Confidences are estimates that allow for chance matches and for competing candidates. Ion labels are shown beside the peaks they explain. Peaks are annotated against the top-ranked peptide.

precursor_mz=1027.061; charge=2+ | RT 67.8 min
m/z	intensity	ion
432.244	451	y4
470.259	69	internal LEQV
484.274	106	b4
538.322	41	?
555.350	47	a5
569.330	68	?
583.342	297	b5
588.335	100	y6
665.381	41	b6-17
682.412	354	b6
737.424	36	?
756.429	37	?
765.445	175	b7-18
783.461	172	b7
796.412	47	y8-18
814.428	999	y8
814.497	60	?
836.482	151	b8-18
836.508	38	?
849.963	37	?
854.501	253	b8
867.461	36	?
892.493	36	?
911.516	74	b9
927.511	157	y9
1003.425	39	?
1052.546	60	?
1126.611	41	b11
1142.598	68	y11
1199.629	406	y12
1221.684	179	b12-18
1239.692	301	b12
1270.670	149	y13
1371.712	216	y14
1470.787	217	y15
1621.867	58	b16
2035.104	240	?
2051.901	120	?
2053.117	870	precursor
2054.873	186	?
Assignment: ILEQVVTAGNTIPEGVPSTK
Confidence in the match: 99%
Elemental formula: C90H153N23O31
Calculated mass: 2052.1103 Da
Explained intensity: 85%
Backbone bonds with an ion: 10 of 19
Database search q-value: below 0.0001
Observed mass: 2052.107 Da

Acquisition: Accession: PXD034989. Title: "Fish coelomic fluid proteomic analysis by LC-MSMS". Protein digestion was performed with trypsin. Acquisition was done on timsTOF Pro.